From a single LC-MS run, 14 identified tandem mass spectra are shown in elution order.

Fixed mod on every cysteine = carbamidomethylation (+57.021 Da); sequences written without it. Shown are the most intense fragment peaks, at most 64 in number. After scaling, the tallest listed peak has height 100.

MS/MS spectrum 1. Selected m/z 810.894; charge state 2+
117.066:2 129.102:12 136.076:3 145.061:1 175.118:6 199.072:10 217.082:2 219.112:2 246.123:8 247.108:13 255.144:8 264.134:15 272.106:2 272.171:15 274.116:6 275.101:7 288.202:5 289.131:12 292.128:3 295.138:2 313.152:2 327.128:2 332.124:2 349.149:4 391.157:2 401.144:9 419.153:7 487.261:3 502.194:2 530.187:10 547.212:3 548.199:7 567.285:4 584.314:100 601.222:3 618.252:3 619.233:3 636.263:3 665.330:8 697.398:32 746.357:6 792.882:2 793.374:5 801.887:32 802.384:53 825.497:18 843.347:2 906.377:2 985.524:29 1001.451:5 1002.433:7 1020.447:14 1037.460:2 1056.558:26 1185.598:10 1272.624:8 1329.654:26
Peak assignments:
117.07,int GS-CO
136.08,imm Y
145.06,int GS
175.12,y1
199.07,int SE-H2O
217.08,int SE
255.14,y2-NH3
264.13,a2
272.17,y2
274.12,b2-H2O
275.10,b2-NH3
289.13,int CK
292.13,b2
295.14,int PSQ-H2O
313.15,int PSQ
332.12,b3-NH3
349.15,b3
419.15,b4-NH3
487.26,y4
547.21,b5-H2O
548.20,b5-NH3
567.29,y5-NH3
584.31,y5
618.25,b6-H2O
619.23,b6-NH3
636.26,b6
665.33,y12++
697.40,y6
801.89,p-H2O++
802.38,p-NH3++
825.50,y7
906.38,b8-H2O
985.52,y8
1020.45,b9-NH3
1037.46,b9
1056.56,y9
1185.60,y10
1272.62,y11
1329.65,y12
Proposed sequence: QYGSEACKLPSQPR (very high)

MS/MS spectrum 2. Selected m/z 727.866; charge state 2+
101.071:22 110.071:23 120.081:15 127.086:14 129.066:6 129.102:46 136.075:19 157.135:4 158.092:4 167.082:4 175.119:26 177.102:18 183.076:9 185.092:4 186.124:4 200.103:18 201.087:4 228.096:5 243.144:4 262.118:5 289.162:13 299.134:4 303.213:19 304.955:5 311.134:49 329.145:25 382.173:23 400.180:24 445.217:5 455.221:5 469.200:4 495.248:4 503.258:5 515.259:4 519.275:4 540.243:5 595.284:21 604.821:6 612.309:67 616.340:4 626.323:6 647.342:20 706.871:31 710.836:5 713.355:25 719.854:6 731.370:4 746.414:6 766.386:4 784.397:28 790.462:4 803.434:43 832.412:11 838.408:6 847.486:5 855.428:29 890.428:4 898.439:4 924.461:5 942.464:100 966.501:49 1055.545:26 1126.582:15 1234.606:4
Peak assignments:
101.07,imm Q
158.09,y1-NH3
175.12,y1
183.08,b2-H2O
200.10,int AQ
201.09,b2
289.16,y2
311.13,b3-H2O
329.15,b3
382.17,b4-H2O
400.18,b4
515.26,y4
519.28,y10-H2O++
595.28,y5-NH3
612.31,y5
713.36,y6
766.39,y7-H2O
784.40,y7
838.41,y8-NH3
855.43,y8
924.46,y9-H2O
942.46,y9
1055.55,y10
1126.58,y11
Proposed sequence: EAQAISAATPPENR (very high)

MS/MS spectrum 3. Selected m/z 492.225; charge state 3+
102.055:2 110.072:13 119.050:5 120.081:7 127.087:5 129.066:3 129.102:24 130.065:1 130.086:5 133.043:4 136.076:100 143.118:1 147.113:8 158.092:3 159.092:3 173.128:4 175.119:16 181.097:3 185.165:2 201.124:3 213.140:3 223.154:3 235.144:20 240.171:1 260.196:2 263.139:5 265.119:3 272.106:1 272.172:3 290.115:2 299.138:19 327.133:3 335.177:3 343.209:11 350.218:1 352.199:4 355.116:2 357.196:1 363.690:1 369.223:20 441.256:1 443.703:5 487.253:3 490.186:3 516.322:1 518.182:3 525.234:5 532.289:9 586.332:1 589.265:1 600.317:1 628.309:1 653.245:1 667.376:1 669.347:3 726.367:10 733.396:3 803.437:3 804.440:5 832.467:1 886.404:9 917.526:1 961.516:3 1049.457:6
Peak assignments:
110.07,imm H
133.04,imm C(cam)
136.08,imm Y
158.09,y1-NH3
175.12,y1
235.14,int YV-CO
263.14,int YV
272.17,y2
299.14,a2
327.13,b2
335.18,y5++
352.20,y3-NH3
355.12,int CGH
363.69,y6++
369.22,y3
443.70,y7++
518.18,int YCGH
525.23,y8++
532.29,y4
589.27,b4
669.35,y5
726.37,y6
886.40,y7
1049.46,y8
Proposed sequence: YYVYCGHYPPR (very high)

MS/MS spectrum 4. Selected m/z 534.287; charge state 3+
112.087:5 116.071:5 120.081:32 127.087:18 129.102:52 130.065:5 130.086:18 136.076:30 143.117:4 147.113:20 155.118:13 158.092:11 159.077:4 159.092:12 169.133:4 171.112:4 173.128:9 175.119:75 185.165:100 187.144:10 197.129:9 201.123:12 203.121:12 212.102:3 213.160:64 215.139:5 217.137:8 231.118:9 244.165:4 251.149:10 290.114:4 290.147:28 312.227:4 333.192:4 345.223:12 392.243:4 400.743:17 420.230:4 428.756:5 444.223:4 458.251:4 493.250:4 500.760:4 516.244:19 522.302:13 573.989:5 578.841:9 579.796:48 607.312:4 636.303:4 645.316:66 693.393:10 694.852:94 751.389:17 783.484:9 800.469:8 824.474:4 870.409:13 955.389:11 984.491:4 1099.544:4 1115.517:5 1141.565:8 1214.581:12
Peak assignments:
112.09,imm R-NH3
158.09,y1-NH3
159.08,int GT
173.13,int LS-CO
175.12,y1
185.17,a2
187.14,int TL-CO
197.13,int TL-H2O
201.12,int LS
203.12,int VM-CO
213.16,b2
215.14,int TL
231.12,int VM
290.11,int MGT
290.15,y2
312.23,b3
444.22,y7++
500.76,y8++
516.24,y4
579.80,y10++
636.30,y11-H2O++
645.32,y11++
694.85,y12++
751.39,y13++
870.41,y7-NH3
1141.57,y10-NH3
Proposed sequence: VLVMGTLSQRPEDR (very high)

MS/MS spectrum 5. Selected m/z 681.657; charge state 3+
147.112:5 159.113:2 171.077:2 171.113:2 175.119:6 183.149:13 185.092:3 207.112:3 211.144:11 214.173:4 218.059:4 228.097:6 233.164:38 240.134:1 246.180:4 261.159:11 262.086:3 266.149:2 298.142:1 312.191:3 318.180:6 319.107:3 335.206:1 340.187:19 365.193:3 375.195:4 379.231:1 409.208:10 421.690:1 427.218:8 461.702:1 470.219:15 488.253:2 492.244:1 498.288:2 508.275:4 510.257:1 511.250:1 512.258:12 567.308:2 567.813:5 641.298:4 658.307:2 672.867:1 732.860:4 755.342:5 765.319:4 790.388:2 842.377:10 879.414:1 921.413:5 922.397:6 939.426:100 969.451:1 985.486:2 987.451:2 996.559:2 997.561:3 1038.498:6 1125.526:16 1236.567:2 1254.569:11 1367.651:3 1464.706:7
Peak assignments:
171.11,int LG
175.12,y1
183.15,int PL-CO
185.09,int PS
211.14,int PL
218.06,int GC
233.16,a2
261.16,b2
262.09,int CT
312.19,int TPL
318.18,b3
319.11,int GCT
340.19,int PLE
375.20,y3
421.69,y7++
427.22,int PLES
461.70,y8-NH3++
470.22,y8++
512.26,y4
641.30,y5
658.31,b6-H2O
732.86,y13++
755.34,y6
842.38,y7
921.41,y8-H2O
922.40,y8-NH3
939.43,y8
987.45,b9-H2O
1038.50,y9
1125.53,y10
1236.57,y11-H2O
1254.57,y11
1367.65,y12
1464.71,y13
Proposed sequence: FLGCTPLESVPSNEHAER (very high)

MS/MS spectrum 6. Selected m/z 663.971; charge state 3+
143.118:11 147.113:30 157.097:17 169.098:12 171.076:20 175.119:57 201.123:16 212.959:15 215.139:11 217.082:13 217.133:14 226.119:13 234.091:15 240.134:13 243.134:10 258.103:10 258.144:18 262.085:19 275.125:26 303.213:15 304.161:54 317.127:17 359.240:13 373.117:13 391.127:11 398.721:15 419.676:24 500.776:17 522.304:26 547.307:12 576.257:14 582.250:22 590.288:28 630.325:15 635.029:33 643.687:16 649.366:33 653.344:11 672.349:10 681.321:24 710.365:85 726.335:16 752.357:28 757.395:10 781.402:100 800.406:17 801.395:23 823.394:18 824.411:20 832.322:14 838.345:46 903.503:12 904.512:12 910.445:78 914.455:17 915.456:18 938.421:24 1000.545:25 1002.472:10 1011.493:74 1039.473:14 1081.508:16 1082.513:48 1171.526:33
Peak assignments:
175.12,y1
275.13,b2
304.16,y2
419.68,b7++
576.26,b5
582.25,y4
681.32,y5
752.36,y6
823.39,y7
838.35,b7
938.42,y8
1039.47,y9
Proposed sequence: HHTAEFDITDAAVYDER (very high)

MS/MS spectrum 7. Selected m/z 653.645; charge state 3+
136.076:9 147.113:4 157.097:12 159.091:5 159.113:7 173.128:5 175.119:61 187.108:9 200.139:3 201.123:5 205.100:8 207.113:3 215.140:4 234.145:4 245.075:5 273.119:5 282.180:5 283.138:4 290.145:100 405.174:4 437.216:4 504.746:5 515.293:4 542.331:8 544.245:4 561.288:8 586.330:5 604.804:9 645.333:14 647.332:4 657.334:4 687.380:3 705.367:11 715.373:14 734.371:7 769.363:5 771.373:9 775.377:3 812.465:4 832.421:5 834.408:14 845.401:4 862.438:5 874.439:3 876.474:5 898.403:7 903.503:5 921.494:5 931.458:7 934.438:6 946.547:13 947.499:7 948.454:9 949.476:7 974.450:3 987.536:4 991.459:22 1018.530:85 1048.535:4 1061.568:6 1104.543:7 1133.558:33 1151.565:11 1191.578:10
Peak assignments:
175.12,y1
205.10,a2
273.12,y2-NH3
290.15,y2
437.22,y3
705.37,y6-CH4SO
769.36,y6
834.41,y7-CH4SO
898.40,y7
947.50,y8-CH4SO
1048.54,y9-CH4SO
Proposed sequence: TMKDELETIEGM[+15.9949]KFDR (high)

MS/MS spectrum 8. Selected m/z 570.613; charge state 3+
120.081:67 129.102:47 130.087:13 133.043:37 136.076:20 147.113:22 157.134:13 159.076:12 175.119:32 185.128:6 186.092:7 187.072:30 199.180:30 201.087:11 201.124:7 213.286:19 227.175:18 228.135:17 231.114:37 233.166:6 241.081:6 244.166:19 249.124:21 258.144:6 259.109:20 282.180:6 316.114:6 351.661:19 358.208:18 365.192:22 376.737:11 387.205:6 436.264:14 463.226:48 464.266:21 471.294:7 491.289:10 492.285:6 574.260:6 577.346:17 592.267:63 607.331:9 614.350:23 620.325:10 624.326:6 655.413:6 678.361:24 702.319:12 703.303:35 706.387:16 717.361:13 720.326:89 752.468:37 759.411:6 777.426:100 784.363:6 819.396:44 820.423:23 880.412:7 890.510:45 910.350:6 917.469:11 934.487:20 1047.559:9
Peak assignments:
120.08,imm F
129.10,y1-H2O
130.09,y1-NH3
147.11,y1
249.12,a2
258.14,y2-H2O
259.11,b2-H2O
358.21,y6-H2O++
491.29,y4
620.33,y5
624.33,y11++
717.36,y13++
917.47,y8-NH3
934.49,y8
1047.56,y9
Proposed sequence: EFGEEALNSLEKSEK (very high)
Probable second peptide in the scan: VGAHVLEAIVQESNSR, charge 3, m/z 570.30; its peaks: y1 175.12, b3 228.14, b4 365.19, y4 463.23, b5 464.27, b6 577.35, y5 592.27, b7 706.39, y6 720.33, b8 777.43, y7 819.40, b9 890.51

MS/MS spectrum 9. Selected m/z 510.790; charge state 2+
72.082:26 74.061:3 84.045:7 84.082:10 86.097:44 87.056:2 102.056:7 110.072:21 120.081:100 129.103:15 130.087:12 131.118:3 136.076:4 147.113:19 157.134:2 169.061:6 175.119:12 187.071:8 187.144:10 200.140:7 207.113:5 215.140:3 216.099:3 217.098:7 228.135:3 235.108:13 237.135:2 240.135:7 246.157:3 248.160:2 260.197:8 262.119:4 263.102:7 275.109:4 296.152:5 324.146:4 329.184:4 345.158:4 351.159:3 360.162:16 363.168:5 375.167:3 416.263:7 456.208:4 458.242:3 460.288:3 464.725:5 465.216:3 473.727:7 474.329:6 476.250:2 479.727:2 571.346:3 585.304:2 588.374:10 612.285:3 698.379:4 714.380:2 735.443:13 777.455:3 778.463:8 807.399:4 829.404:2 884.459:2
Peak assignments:
72.08,imm V
74.06,imm T
84.05,imm E-H2O
84.08,imm K-NH3
86.10,imm L/I
87.06,imm N
102.06,a1
120.08,imm F
129.10,y1-H2O
130.09,y1-NH3
147.11,y1
169.06,b2-H2O
187.07,b2
187.14,int TI-CO
215.14,int TI
216.10,int NT
260.20,y2
262.12,int FN
329.18,int NTI
345.16,int FNT-H2O
363.17,int FNT
474.33,y4
476.25,int FNTI
571.35,y5-NH3
588.37,y5
735.44,y6
Proposed sequence: EGVFNTIIK (very high)

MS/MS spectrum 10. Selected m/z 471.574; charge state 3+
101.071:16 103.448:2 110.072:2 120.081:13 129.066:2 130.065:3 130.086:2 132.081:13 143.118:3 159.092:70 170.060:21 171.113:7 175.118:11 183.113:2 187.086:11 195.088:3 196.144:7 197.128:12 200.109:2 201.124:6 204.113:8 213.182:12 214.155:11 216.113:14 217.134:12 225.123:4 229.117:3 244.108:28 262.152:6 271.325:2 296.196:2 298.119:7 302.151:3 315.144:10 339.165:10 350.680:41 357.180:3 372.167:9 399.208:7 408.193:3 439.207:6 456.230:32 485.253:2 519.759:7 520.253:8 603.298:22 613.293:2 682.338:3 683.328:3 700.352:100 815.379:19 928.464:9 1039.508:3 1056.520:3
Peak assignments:
101.07,imm Q
110.07,imm H
120.08,imm F
143.12,a2
159.09,imm W
171.11,b2
175.12,y1
195.09,int GH
200.11,y3++
201.12,int ID-CO
216.11,int GW-CO
229.12,int ID
244.11,int GW
262.15,y2
302.15,y5++
315.14,int WQ
350.68,y6++
357.18,int QID
372.17,int GWQ
399.21,y3
408.19,y7++
439.21,y4-NH3
456.23,y4
485.25,b4
519.76,y9-H2O++
520.25,y9-NH3++
603.30,y5
613.29,y10-NH3++
682.34,y6-H2O
683.33,y6-NH3
700.35,y6
815.38,y7
928.46,y8
1056.52,y9
Proposed sequence: IGWQIDPFGHSR (very high)

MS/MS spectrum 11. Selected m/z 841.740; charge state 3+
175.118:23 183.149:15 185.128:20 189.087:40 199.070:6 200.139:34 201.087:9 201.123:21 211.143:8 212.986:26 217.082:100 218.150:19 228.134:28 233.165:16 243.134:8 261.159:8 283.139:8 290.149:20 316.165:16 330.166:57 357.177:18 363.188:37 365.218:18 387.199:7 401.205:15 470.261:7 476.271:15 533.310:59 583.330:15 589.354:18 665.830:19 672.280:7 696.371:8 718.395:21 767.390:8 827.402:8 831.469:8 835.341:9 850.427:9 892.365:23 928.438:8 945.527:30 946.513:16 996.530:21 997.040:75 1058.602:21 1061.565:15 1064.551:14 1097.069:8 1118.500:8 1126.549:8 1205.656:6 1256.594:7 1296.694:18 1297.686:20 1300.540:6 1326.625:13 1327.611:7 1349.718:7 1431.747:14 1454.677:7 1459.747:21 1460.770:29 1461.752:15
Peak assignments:
363.19,y3
476.27,y4
589.35,y5
672.28,b7
718.40,y6
831.47,y7
835.34,b8
892.37,b9
945.53,y8
1058.60,y9
1205.66,y10
1300.54,b14-H2O
1349.72,y12
1460.77,y13-NH3
Proposed sequence: GTTSGHMYGPGQGSFLNIELISEK (high)

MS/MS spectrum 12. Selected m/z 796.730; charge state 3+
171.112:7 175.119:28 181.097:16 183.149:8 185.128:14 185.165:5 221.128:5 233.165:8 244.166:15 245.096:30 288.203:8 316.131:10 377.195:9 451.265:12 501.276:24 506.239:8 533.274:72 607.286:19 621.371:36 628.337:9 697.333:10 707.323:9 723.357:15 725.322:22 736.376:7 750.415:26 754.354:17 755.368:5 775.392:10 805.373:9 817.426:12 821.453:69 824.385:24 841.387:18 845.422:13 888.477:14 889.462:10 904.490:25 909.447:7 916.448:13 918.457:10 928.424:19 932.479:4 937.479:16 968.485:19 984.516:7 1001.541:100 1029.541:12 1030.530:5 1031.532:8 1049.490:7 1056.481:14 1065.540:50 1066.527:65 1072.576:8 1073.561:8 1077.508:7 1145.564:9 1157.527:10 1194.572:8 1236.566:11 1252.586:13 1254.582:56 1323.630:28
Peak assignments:
171.11,int GI
175.12,y1
245.10,int PM[+15.9949]
288.20,y2
316.13,int EW
451.27,y3
501.28,y9-CH4SO++
533.27,y9++
621.37,y5
725.32,b7
750.42,y6
775.39,p-CH4SO+++
821.45,y7
824.39,b8
904.49,y8-CH4SO
937.48,b9
968.49,y8
1001.54,y9-CH4SO
1049.49,b10-NH3
1065.54,y9
1066.53,b10
1072.58,y10-CH4SO
1252.59,b11
1323.63,b12
Proposed sequence: TSDNGIHVLEWAPM[+15.9949]AEGIYLR (very high)

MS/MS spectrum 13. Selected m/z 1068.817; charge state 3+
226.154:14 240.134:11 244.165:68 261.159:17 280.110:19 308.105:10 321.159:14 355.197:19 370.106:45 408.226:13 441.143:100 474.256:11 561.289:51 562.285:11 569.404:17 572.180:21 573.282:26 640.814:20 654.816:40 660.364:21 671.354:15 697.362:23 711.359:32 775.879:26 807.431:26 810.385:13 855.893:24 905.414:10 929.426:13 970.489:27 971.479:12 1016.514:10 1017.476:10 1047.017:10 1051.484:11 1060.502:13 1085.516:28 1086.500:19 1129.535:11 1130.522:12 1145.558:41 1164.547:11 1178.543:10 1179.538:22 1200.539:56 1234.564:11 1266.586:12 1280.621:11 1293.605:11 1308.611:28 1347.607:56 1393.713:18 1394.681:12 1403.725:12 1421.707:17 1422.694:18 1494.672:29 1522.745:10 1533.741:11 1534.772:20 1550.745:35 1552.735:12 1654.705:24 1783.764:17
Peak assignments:
226.15,y2-H2O
240.13,b2-H2O
244.17,y2
280.11,int CF-CO
308.11,int CF
355.20,y3-H2O
474.26,y4
561.29,y5
573.28,b9++
654.82,b10++
660.36,y6
671.35,b5
711.36,b11++
775.88,b12++
807.43,y7
855.89,b13++
929.43,b14++
970.49,y8
1016.51,b8
1085.52,y9
1145.56,b9
1200.54,y10
1280.62,a10
1308.61,b10
1347.61,y11
1393.71,a11
1421.71,b11
1494.67,y12
1522.75,a12
1550.75,b12
1654.71,y13
1783.76,y14
Proposed sequence: KEEQRPTFEYLECFFDDYFVSTEPK (high)

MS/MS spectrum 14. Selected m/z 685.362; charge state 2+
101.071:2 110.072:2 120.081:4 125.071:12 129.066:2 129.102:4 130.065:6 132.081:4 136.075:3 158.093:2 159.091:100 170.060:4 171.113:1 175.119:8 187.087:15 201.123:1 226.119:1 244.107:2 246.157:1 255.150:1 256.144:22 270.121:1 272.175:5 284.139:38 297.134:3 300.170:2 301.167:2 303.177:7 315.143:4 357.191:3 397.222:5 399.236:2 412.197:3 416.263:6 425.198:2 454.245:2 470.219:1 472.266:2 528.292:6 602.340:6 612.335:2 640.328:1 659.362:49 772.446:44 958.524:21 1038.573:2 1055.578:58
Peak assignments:
101.07,a2
129.07,b2
158.09,y1-NH3
159.09,imm W
171.11,int IG
175.12,y1
244.11,int GW
246.16,y2
256.14,int WP-CO
272.18,int WI-CO
284.14,int WP
297.13,b3-H2O
300.17,int WI
303.18,y3
315.14,b3
357.19,int WIG
397.22,int PWI
399.24,y4-NH3
412.20,b4
416.26,y4
454.25,int PWIG
470.22,int WPW
528.29,y9++
602.34,y5
640.33,int PWIGW
659.36,y6
772.45,y7
958.52,y8
1055.58,y9
Proposed sequence: GAWPWIGWIGAR (very high)

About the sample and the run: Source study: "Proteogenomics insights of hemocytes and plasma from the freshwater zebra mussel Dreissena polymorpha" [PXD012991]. Sample from Dreissena polymorpha. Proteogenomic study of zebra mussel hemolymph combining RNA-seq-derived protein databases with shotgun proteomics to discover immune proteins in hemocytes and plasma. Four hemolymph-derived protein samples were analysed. Digestion of the proteins employed trypsin. Instrument: Q Exactive.